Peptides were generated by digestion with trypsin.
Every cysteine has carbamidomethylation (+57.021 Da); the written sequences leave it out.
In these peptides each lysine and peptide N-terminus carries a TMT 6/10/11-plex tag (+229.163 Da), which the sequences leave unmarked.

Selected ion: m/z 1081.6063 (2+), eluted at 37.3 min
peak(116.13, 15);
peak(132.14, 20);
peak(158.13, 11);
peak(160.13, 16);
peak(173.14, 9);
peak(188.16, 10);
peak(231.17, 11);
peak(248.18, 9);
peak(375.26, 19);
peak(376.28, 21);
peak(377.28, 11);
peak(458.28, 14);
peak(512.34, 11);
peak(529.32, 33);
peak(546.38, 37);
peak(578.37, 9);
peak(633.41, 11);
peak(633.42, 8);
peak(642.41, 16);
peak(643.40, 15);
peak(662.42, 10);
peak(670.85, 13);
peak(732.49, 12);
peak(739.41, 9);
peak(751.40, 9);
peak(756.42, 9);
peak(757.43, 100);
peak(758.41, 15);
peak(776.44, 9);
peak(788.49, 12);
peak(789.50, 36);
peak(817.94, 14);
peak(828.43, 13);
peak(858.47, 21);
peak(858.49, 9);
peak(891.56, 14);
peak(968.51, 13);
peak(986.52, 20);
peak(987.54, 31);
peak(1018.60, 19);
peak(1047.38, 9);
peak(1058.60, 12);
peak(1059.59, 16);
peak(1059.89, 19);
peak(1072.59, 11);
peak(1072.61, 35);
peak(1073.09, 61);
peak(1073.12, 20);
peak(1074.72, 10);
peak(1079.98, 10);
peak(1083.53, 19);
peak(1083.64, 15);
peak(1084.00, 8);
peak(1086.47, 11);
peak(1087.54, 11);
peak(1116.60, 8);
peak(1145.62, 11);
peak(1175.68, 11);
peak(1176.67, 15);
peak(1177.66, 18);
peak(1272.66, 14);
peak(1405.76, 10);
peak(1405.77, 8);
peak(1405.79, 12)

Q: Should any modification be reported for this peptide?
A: No.

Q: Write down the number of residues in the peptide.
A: Number of residues: 17.

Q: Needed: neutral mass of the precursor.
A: The neutral mass is 2161.198 Da, from (m/z − 1.00728) × 2.

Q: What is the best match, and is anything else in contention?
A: DLALDTQGTQTGVSGLK - very high, 99%

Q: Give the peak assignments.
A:
757.43: b5
1073.09: parent-NH3++
546.38: y3
789.50: y6
1072.61: parent-H2O++
529.32: b3
858.47: b6
376.28: y1
986.52: b7
1018.60: y8
1177.66: y10 isotope
642.41: b4
1176.67: y10
1272.66: b10
458.28: b2
968.51: b7-H2O
1405.79: y12
732.49: y5
633.41: y4
739.41: b5-H2O

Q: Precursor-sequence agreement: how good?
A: The deviation from the calculated m/z of 1081.6071 is -0.7 ppm.

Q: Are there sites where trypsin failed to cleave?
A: None were missed.

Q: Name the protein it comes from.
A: Ysc84 domain-containing protein (HaLaN_18483, A0A699ZH05, Haematococcus lacustris), residues 152 to 168.